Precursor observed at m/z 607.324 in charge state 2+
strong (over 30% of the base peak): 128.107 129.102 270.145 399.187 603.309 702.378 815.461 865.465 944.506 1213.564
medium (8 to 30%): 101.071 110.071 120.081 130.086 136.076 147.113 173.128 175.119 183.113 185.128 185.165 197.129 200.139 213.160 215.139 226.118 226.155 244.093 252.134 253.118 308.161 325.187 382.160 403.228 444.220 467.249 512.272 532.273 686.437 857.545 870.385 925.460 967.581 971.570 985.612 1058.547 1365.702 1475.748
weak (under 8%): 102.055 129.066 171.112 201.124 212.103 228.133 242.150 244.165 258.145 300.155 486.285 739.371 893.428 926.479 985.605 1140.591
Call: [Acetyl]-INELVAEQQK
P(correct): 0.65
Precursor neutral mass: 1212.633 Da
Peaks accounted for: 101.071 imm Q, 102.055 imm E, 128.107 a1, 129.102 y1-H2O, 130.086 y1-NH3, 147.113 y1, 242.150 a2, 252.134 b2-H2O, 253.118 b2-NH3, 258.145 y2-NH3, 270.145 b2, 300.155 VAE internal, 382.160 b3-NH3, 399.187 b3, 403.228 y3, 512.272 b4, 532.273 y4, 603.309 y5, 702.378 y6, 815.461 y7, 944.506 y8, 1058.547 y9

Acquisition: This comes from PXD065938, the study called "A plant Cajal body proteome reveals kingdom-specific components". Source species: Nicotiana benthamiana. The protease used was trypsin. Where isotope peaks gave a fragment's charge, it was converted to its singly charged m/z.